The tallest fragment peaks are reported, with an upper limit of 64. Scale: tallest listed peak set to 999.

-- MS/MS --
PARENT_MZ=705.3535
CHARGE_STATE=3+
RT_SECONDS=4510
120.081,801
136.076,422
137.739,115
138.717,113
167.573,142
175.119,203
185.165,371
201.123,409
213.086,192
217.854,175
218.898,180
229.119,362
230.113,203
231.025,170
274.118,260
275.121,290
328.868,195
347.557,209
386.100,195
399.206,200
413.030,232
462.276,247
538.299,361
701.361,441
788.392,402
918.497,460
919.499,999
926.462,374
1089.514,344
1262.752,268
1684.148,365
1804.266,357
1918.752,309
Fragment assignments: y1 +R = 175.119; y4 +YTV = 538.299; y5 +Y = 701.361; y6 +S = 788.392; y9 +AET = 1089.514; b2 +VE = 229.119; b10 = 926.462; a2 = 201.123; Y immonium = 136.076
Putative peptide: VELAGNGLGDVAETSYYTVR
Reliability: 0.90
Modifications: none; Calculated monoisotopic mass: 2113.0328 Da; Error: +2.8 ppm; Intensity explained: 32%; Bonds covered: 7 of 19; Protein: Uncharacterized protein (THSYN_28855, A0A2K8UG91); Protein positions: 9-28; Cleavage: one end was not made by the enzyme; Order taken from the database: V1-E2, L3-D10, A12-T14, Y17-V19

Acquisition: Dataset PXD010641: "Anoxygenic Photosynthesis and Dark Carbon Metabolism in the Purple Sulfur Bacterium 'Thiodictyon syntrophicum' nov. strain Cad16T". Sample species: Candidatus Thiodictyon syntrophicum str. Cad16. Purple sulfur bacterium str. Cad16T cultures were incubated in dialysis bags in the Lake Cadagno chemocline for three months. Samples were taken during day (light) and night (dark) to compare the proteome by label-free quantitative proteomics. Sample details: strain: Cad16T; genome: GCA_002813775.1; material: cells from in situ dialysis bag culture; medium: autotrophic Pfennig's medium II; setting: Lake Cadagno chemocline, in situ. The digest was prepared with trypsin. MS2 spectra: HCD, acquired on Q Exactive.